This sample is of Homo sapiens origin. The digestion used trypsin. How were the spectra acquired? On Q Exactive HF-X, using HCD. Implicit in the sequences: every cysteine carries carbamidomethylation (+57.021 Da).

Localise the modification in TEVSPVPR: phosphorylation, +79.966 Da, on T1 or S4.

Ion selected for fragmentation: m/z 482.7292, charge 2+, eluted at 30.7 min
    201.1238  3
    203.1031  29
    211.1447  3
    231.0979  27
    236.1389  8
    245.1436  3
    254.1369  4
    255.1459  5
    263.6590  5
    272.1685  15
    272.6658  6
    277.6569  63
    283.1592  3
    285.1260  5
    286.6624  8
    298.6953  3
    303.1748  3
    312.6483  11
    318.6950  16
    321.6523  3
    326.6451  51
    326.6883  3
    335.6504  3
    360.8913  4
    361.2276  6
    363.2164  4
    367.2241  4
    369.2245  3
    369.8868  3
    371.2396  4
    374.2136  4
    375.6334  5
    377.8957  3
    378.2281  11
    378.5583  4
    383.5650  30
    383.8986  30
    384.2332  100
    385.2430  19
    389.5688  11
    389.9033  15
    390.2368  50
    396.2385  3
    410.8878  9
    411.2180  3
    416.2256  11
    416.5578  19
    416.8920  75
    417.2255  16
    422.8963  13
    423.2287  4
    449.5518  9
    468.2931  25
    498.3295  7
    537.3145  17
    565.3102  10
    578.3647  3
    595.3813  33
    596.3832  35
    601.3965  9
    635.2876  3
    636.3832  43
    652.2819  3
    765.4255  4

The modified residue is S4: TEVS(+79.97)PVPR. The site that agrees with b2 at 231.0979 and y5 at 635.2876 is S4 and not T1.

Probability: 99%
Matched peaks: y2 = 272.1685 | y3 = 371.2396 | y4 = 468.2931 | y5 = 635.2876 | b2 = 231.0979 | y2-NH3 = 255.1459 | y5-H3PO4 = 537.3145 | y6-H3PO4 = 636.3832 | y6-H3PO4++ = 318.6950 | y7-H3PO4 = 765.4255 | a2 = 203.1031